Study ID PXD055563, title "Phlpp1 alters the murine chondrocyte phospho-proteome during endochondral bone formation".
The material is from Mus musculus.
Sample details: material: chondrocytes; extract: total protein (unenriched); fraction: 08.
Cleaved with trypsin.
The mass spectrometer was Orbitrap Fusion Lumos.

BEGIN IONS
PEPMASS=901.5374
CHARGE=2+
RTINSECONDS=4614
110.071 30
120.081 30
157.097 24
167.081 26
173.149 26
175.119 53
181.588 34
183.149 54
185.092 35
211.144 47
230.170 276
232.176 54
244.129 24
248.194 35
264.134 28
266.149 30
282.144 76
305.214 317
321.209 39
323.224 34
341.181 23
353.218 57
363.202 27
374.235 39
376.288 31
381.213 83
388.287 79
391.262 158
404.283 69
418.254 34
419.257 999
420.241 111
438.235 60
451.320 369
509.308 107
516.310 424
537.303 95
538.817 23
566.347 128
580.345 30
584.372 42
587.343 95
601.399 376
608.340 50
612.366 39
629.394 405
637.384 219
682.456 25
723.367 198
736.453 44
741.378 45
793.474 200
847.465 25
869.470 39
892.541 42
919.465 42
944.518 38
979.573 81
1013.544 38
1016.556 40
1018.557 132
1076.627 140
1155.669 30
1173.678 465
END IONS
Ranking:
#1 (tmtpro)-NPLPPSVGVADK(tmtpro)	99%
Modifications: a TMTpro tag on the N-terminus and a TMTpro tag on K12
Formula: C69[13C]14H138N16[15N]4O23
Theoretical neutral mass: 1801.0595 Da
Precursor mass error: +0.4 ppm
Source protein: SERPINE1 mRNA-binding protein 1 (Serbp1, Q9CY58)
Observed mass: 1801.060 Da
Stretches of unproven order: none
Fragment ions: 419.257 (b1), 1173.678 (y9), 516.310 (b2), 629.394 (b3), 601.399 (a3), 451.320 (y1), 305.214 (tag ion), 637.384 (y3), 793.474 (y5), 391.262 (a1), 1076.627 (y8), 566.347 (y2), 587.343 (y9(2+)), 537.303 (int(PPSVGV)), 381.213 (int(PPSV)), 979.573 (y7), 282.144 (int(PPS)), 438.235 (int(PPSVG)), 183.149 (int(PL-CO)), 211.144 (int(PL)), 736.453 (y4), 892.541 (y6), 612.366 (b3-NH3), 185.092 (int(PS)), 1155.669 (y9-H2O), 264.134 (int(PPS-H2O)), 167.081 (int(PS-H2O)), 244.129 (int(SVG)), 157.097 (int(VG)), 538.817 (y8(2+)), 341.181 (int(PSVG))